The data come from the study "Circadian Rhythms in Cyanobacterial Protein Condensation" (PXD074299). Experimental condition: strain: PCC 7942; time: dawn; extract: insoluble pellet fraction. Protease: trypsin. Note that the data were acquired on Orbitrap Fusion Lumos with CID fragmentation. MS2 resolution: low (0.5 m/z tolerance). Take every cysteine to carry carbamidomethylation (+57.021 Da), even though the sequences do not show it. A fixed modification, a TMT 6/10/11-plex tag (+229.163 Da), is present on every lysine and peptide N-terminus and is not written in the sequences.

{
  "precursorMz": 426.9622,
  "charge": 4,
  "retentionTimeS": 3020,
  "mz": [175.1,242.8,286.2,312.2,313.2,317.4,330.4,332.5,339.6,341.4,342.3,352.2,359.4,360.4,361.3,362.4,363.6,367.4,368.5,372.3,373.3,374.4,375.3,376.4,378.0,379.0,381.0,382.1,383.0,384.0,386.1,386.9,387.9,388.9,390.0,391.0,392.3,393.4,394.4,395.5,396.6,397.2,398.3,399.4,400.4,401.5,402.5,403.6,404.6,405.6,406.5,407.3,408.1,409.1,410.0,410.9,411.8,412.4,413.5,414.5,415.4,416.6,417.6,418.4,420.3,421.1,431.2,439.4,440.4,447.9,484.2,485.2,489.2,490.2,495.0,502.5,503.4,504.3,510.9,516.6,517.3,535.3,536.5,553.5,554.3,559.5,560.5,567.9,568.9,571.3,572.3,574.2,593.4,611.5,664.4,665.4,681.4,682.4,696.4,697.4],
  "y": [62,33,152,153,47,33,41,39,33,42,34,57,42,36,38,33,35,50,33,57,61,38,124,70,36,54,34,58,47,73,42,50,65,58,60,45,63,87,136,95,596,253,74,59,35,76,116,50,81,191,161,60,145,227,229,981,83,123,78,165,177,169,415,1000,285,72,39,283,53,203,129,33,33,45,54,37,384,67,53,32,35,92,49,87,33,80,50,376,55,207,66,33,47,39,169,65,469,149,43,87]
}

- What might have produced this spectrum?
  REYAQQESGDHR [near certain, 99%]

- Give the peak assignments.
  y1 175.1; y5^2 286.2; y2 312.2; b4^2 375.3; y3-H2O 409.1; b5^2 439.4; y4 484.2; y4 isotope 485.2; b6^2 503.4; b7^2 567.9; y5 571.3; y5 isotope 572.3; b10^2 697.4

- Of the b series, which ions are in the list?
  b4, b5, b6, b7 and b10.

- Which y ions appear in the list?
  y1, y2, y4 and y5.